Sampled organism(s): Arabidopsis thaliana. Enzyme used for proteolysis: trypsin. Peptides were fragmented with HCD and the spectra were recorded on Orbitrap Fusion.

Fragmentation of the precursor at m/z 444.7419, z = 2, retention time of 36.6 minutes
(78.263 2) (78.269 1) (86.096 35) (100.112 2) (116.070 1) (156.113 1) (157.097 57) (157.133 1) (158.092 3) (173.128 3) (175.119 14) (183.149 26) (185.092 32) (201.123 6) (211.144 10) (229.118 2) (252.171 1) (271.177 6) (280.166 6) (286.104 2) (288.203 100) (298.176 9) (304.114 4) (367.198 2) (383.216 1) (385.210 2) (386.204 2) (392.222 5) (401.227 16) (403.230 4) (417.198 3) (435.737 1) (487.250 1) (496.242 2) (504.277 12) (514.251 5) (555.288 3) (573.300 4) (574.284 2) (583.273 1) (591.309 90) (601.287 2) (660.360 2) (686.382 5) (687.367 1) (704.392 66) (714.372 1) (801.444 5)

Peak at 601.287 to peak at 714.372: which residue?
Difference 113.085, in line with leucine or isoleucine (L/I) (residue mass 113.084).

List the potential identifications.
SPLSTDLR
Confidence in the match: almost certain, 99%

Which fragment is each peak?
175.119 -> y1, 288.203 -> y2, 403.230 -> y3, 504.277 -> y4, 591.309 -> y5, 704.392 -> y6, 801.444 -> y7, 401.227 -> y7(2+), 185.092 -> b2, 298.176 -> b3, 385.210 -> b4, 601.287 -> b6, 714.372 -> b7, 158.092 -> y1-NH3, 271.177 -> y2-NH3, 386.204 -> y3-NH3, 487.250 -> y4-NH3, 573.300 -> y5-H2O, 574.284 -> y5-NH3, 686.382 -> y6-H2O, 687.367 -> y6-NH3, 392.222 -> y7-H2O(2+), 280.166 -> b3-H2O, 367.198 -> b4-H2O, 583.273 -> b6-H2O, 157.097 -> a2, 435.737 -> prec-H2O(2+), 173.128 -> LS-CO internal, 183.149 -> PL-CO internal, 201.123 -> LS internal, 211.144 -> PL internal, 229.118 -> DL internal, 286.104 -> STD-H2O internal, 304.114 -> STD internal, 417.198 -> LSTD internal, 514.251 -> PLSTD internal, 86.096 -> immonium L/I

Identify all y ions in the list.
y1, y2, y3, y4, y5, y6 and y7.

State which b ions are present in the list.
b2, b3, b4, b6 and b7.

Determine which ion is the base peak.
The ion y2 gives the peak at m/z 288.203; it corresponds to the last 2 residues (LR), charge 1+.

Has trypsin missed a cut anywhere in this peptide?
None.